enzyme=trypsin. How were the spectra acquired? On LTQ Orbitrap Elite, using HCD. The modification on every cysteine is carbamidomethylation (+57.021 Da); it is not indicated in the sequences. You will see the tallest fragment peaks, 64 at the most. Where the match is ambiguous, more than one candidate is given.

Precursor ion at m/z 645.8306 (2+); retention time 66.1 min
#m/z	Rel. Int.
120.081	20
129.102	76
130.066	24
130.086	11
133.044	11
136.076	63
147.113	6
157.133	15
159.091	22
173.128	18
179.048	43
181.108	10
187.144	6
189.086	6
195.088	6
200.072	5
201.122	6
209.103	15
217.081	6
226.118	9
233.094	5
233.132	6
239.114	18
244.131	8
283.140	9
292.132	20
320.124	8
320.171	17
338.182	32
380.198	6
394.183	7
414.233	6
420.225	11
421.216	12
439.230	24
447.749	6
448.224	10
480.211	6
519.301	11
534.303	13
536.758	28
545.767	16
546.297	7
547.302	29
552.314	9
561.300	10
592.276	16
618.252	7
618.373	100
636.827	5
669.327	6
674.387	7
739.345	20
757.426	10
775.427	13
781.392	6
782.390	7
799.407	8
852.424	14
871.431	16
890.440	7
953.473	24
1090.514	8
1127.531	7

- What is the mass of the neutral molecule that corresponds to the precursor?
  1289.647 Da [(m/z − 1.00728) × 2].

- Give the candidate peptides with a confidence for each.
  SLHTLFGDKLC
Match probability: 0.99

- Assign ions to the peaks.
  120.081 = imm F, 133.044 = imm C(cam), 173.128 = a2, 179.048 = y1, 201.122 = b2, 292.132 = y2, 320.124 = internal FGD, 320.171 = b3-H2O, 338.182 = b3, 414.233 = internal GDKL, 420.225 = y3, 421.216 = b4-H2O, 439.230 = b4, 534.303 = b5-H2O, 536.758 = y9-H2O^2+, 545.767 = y9^2+, 552.314 = b5, 592.276 = y5, 636.827 = precursor-H2O^2+, 739.345 = y6, 852.424 = y7, 871.431 = b8, 953.473 = y8

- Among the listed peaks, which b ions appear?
  b2, b3, b4, b5 and b8.

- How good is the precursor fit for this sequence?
  Against the calculated m/z of 645.8292, the error is +2.2 ppm.

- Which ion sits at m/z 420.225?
  The signal at m/z 420.225 corresponds to y3, namely the last 3 residues (KLC), charge 1+.